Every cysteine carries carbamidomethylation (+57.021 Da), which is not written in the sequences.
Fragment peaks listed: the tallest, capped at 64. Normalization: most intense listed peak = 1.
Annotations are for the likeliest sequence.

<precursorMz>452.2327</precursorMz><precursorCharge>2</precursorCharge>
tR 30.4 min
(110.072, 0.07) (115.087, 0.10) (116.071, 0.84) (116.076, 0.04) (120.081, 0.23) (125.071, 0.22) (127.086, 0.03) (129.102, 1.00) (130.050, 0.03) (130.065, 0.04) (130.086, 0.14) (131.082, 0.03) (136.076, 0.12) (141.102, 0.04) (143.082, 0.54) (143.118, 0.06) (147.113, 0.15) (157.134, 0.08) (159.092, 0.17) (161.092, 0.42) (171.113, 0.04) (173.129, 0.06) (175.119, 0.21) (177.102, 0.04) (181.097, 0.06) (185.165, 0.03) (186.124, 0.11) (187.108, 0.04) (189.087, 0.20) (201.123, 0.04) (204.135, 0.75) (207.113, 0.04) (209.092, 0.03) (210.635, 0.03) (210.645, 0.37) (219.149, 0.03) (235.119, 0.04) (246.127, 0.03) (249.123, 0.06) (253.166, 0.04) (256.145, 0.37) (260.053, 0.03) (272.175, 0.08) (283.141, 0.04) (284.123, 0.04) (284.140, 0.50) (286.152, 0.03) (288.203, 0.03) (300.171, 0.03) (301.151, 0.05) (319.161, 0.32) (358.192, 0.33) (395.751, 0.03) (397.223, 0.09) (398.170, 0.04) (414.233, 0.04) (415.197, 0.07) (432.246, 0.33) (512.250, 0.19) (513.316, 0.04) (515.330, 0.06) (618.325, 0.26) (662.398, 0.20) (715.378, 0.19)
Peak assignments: y1 +K at 147.113, y2 +G at 204.135, y3 +D at 319.161, y4 +L at 432.246, y5 +W at 618.325, y6 +P at 715.378, y6^2 at 358.192, b2 +ST at 189.087, y1-18 at 129.102, y1-17 at 130.086, y2-18 at 186.124, y2-17 at 187.108, y3-18 at 301.151, y4-18 at 414.233, a2 at 161.092, int. PWL at 397.223, int. WLD at 415.197, int. PWLD at 512.250, W immonium at 159.092
Proposed peptide: STPWLDGK
Assignment confidence: 99%
Chemical formula: C41H62N10O13
Calculated mass: 902.4498 Da
Error: +1.2 ppm
Intensity explained: 49%
Bonds covered: 6 of 7
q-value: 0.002
Peptide ends: one end was not made by the enzyme
Order taken from the database: S1-T2

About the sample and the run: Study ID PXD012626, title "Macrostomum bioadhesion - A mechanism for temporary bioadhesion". Species of origin: Macrostomum lignano. Peptides were generated by digestion with trypsin. Instrument and fragmentation method: Q Exactive, HCD.